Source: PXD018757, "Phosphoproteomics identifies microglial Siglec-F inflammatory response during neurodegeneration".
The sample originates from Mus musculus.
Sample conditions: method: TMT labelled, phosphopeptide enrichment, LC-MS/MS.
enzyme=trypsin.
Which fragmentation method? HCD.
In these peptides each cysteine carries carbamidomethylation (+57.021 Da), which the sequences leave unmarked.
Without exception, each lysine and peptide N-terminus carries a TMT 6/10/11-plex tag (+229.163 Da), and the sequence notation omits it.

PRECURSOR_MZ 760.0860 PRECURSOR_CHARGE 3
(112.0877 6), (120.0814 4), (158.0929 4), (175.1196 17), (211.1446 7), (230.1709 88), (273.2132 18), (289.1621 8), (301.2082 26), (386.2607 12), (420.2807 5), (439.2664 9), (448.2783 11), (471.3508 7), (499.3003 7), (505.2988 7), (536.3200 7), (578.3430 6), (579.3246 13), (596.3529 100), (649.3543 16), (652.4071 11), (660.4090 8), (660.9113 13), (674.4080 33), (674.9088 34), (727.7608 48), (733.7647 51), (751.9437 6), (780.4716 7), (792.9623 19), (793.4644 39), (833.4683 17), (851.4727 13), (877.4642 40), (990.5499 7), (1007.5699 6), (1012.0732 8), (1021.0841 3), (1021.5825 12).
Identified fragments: {"175.1196": "y1", "289.1621": "y3", "499.3003": "y5", "596.3529": "y6", "301.2082": "b1", "448.2783": "b2", "505.2988": "b3", "649.3543": "b5", "877.4642": "b7", "990.5499": "b8", "674.4080": "b9++", "158.0929": "y1-NH3", "579.3246": "y6-NH3", "833.4683": "y9-H3PO4", "652.4071": "y11-H3PO4++", "792.9623": "b12-H3PO4++", "273.2132": "a1", "420.2807": "a2", "211.1446": "internal PI", "471.3508": "internal IK", "112.0877": "immonium R-NH3", "120.0814": "immonium F", "230.1709": "cleaved tag", "674.9088": "b9++ 13C"}
Plausible peptides:
  AFGSGIDIKPGT[Phospho]PPIGGR: 0.99
Molecular formula: C94[13C]8H167N24[15N]2O30P | Calculated mass: 2277.2288 Da | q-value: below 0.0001 | Species: Mus musculus | Observed mass: 2277.236 Da | Stretches of unproven order: S4-G5, I6-D7, P10-T12, P14-I15